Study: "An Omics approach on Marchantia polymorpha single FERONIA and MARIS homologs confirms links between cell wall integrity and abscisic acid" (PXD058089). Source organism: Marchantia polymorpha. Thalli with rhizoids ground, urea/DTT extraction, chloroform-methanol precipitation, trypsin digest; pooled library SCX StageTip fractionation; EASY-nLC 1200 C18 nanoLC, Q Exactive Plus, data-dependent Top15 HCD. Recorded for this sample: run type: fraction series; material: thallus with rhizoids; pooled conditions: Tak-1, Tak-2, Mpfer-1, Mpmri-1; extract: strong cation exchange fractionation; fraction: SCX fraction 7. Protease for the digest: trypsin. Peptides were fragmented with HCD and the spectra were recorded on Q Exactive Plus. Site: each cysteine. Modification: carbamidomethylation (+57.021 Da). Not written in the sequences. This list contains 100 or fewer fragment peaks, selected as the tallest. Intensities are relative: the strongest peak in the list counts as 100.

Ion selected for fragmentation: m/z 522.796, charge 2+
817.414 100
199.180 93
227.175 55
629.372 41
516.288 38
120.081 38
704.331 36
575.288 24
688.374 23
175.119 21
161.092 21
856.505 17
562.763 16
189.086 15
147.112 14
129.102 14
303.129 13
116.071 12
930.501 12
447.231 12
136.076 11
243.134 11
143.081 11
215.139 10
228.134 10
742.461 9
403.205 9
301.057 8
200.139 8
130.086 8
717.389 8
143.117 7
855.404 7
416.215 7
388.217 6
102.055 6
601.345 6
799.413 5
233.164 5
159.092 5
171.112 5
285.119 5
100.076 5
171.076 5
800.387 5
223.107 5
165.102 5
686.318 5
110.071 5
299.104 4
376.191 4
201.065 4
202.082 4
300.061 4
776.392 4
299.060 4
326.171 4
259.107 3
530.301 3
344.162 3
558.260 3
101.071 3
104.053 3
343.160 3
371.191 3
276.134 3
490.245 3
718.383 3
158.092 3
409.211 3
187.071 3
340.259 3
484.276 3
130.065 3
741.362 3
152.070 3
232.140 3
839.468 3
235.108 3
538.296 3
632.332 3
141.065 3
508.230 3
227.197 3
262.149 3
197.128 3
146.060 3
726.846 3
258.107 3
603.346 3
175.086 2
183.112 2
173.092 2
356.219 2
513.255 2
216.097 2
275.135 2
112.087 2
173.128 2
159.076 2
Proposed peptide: TSNLLLNNR
Match confidence: 95%
Competing matches: -
Modifications: none
Molecular formula: C43H77N15O15
Matched intensity: 23%
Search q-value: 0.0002
Neutral mass: 1043.577 Da
Order not shown by the fragments: T1-S2
Marked peaks:
- 629.372: y5
- 516.288: y4
- 175.119: y1
- 161.092: a2
- 856.505: y7
- 189.086: b2
- 303.129: b3
- 742.461: y6
- 403.205: y3
- 416.215: b4
- 388.217: a4
- 285.119: b3-H2O
- 171.076: b2-H2O
- 158.092: y1-NH3
- 839.468: y7-NH3
- 275.135: a3
- 112.087: immonium R-NH3
Looks chimeric with: LLLEQANSR, charge 2, m/z 522.30; its peaks: b2 227.175, y2 262.149, b3 340.259, y3 376.191, y4 447.231, y5 575.288, y6 704.331, y7 817.414, y8 930.501